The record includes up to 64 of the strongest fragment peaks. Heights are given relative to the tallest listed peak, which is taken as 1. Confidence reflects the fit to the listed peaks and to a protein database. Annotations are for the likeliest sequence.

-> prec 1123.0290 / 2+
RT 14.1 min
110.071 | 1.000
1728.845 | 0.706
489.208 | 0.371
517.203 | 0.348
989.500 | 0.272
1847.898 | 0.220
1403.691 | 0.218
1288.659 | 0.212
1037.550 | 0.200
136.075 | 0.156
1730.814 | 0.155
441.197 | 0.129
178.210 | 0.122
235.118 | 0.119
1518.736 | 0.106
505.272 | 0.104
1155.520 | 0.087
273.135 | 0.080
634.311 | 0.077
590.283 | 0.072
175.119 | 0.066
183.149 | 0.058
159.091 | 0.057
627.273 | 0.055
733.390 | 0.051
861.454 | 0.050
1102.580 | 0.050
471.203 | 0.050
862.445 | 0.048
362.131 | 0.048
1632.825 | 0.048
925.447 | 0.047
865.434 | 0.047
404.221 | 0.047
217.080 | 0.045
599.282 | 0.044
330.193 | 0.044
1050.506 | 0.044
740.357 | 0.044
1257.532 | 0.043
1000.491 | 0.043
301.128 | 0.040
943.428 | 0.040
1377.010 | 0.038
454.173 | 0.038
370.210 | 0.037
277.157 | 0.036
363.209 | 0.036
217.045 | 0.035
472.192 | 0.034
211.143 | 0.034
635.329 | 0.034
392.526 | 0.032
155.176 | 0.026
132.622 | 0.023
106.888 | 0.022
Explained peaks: y1 +R (175.119) | y3 +TQ (404.221) | y4 +T (505.272) | y5 +E (634.311) | y6 +V (733.390) | y7 +Q (861.454) | y8 +Q (989.500) | y9 +I (1102.580) | y10 +W (1288.659) | y11 +D (1403.691) | y12 +D (1518.736) | y14 +PL (1728.845) | b2 +DT (217.080) | b4 +YH (517.203) | y15-H2O (1847.898) | b3-H2O (362.131) | a4 (489.208) | internal-PL-CO (183.149) | internal-PL (211.143) | internal-HP (235.118) | internal-YH-CO (273.135) | internal-YH (301.128) | internal-IQQ (370.210) | internal-PLDD (441.197) | internal-PLDDW (627.273) | internal-PLDDWI (740.357) | imm(H) (110.071) | imm(Y) (136.075) | imm(W) (159.091)
Proposed sequence: DTYHPLDDWIQQVETTQR
P(correct): 0.99
Lower-ranked matches: none close
PTMs: none
Molecular formula: C98H145N27O34
Monoisotopic mass: 2244.0447 Da
Precursor error: -0.6 ppm
Intensity explained: 76%
Bonds covered: 13 of 17
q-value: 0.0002

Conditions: Sample conditions: material: cells. Digestion protease: trypsin. Tandem mass spectra were obtained on Orbitrap Fusion Lumos.